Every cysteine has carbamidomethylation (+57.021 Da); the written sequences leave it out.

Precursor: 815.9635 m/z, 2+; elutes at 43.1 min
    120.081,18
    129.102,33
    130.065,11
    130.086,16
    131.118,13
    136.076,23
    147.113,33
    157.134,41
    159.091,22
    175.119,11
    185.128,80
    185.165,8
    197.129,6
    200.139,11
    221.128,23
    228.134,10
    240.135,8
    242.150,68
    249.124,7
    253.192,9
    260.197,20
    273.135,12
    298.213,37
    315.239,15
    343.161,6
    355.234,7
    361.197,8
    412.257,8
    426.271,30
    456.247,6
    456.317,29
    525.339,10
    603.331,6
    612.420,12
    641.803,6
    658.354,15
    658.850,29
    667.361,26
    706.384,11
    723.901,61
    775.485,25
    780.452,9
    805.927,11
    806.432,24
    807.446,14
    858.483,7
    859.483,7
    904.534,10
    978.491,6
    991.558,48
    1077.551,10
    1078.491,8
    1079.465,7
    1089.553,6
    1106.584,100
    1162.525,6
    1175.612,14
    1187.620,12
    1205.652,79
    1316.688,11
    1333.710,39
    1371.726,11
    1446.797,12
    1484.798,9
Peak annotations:
147.113	y1 +K
260.197	y2 +L
456.317	y4 +PV
612.420	y5 +R
775.485	y6 +Y
904.534	y7 +E
991.558	y8 +S
1106.584	y9 +D
1205.652	y10 +V
603.331	y10²⁺
1333.710	y11 +Q
667.361	y11²⁺
1446.797	y12 +L
723.901	y12²⁺
185.128	b2 +AL
298.213	b3 +L
426.271	b4 +Q
525.339	b5 +V
1175.612	b10
1371.726	b12 +PV
1484.798	b13 +L
129.102	y1-H2O
130.086	y1-NH3
1089.553	y9-NH3
1316.688	y11-NH3
658.354	y11-H2O²⁺
658.850	y11-NH3²⁺
157.134	a2
807.446	precursor-NH3²⁺
197.129	int PV
200.139	int QV-CO
228.134	int QV
242.150	int LQ
343.161	int QVD
355.234	int LLQ
456.247	int LQVD
136.076	Y immonium
Candidates, best first: {"ALLQVDSEYRPVLK": "99%"}
PTMs: none
Intensity explained: 77%
Bond coverage: 11 of 13

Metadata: The proteins were cleaved with trypsin.